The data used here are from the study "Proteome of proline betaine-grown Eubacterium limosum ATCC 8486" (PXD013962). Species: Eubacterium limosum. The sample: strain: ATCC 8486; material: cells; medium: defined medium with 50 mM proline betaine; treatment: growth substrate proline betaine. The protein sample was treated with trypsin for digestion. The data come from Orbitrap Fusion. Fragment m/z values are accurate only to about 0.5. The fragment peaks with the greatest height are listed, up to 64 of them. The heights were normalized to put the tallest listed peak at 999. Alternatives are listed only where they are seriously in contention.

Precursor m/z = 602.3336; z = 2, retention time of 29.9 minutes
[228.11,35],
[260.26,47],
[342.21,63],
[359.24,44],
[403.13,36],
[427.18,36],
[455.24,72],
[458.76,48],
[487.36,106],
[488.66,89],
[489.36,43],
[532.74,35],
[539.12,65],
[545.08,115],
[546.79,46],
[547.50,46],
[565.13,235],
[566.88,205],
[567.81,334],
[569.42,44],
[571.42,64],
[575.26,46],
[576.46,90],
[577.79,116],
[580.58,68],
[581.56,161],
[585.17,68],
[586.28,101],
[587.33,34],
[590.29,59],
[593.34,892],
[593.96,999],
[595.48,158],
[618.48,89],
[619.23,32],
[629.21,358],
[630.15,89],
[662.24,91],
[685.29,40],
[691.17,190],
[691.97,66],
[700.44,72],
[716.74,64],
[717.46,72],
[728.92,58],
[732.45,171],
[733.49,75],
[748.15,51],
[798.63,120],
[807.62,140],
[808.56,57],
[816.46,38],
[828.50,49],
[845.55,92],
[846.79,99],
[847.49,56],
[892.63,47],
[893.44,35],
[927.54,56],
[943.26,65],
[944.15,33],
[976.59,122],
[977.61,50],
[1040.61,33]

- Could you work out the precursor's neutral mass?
  1202.653 Da, the result of (m/z minus 1.00728) times 2.

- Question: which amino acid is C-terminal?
  Lysine (K)

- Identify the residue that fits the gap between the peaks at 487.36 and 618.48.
  Observed 131.12, residue mass 131.04, matched to methionine (M).

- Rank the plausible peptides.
  QVMLNMGAVLK 0.99

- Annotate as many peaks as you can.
  b2	228.11
y2	260.26
b3-NH3	342.21
b4-NH3	455.24
y5	487.36
b5-NH3	569.42
b5	586.28
b5 13C	587.33
precursor-H2O++	593.34
y6	618.48
b6-NH3	700.44
b6	717.46
y7	732.45
y7 13C	733.49
y8	845.55
b9-NH3	927.54
y9	976.59
y9 13C	977.61
b10-NH3	1040.61

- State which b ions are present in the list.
  b2, b5 and b6.

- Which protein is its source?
  Reactive intermediate/imine deaminase (B2M23_18290, A0AAC9W4I6), residues 52 to 62.

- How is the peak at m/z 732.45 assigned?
  m/z 732.45 is assigned as y7, that is, the last 7 residues (NMGAVLK), charge 1+.

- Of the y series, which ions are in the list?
  y2, y5, y6, y7, y8 and y9.